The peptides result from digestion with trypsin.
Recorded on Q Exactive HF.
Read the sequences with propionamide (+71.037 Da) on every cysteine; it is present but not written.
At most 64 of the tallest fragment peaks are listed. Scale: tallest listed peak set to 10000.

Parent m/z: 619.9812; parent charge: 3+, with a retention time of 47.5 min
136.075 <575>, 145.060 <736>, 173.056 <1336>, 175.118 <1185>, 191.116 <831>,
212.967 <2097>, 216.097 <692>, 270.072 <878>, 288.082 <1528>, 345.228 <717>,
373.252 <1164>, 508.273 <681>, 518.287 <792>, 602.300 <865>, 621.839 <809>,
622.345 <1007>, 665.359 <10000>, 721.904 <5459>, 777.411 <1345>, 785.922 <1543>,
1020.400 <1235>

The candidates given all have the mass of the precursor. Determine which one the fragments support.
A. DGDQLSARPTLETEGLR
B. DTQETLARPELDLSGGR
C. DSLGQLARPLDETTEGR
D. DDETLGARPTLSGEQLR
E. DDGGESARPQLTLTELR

The answer is A. Per candidate, the matched b and y ions number 9 for A, 1 for B, 1 for C, 1 for D and 4 for E.

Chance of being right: 99%
Ion assignments:
* 175.118 = y1
* 345.228 = y3
* 508.273 = y9++
* 621.839 = y11++
* 665.359 = y12++
* 721.904 = y13++
* 785.922 = y14++
* 173.056 = b2
* 288.082 = b3
* 777.411 = y14-NH3++
* 270.072 = b3-H2O
* 145.060 = a2
* 622.345 = y11++ isotope